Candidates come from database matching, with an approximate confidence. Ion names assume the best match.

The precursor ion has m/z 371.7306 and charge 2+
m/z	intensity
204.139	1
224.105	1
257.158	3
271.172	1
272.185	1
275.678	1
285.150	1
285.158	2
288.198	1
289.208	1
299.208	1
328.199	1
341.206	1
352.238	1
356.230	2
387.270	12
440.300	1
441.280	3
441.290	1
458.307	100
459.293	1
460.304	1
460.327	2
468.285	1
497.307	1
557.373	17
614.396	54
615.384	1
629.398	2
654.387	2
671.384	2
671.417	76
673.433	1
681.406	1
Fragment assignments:
y2 288.198
y3 387.270
y4 458.307
y5 557.373
y6 614.396
y7 671.417
b4 285.158
y2-NH3 271.172
y4-NH3 441.280
y7-NH3 654.387
a4 257.158
Ranked matches:
1. AGGVAVIR, 99%
Theoretical neutral mass: 741.4497 Da
Backbone bonds with an ion: 6 of 7
Protein match: Chaperonin GroEL (groEL, P0CAT9)
Species: Caulobacter vibrioides
Specificity: one end was not made by the enzyme
Order not shown by the fragments: I7-R8

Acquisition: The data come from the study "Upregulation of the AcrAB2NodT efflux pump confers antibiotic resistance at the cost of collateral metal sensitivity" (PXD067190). Organism of origin: Caulobacter vibrioides. The sample: material: whole cells (total protein fraction). Proteolysis: trypsin. Data acquired on timsTOF Pro.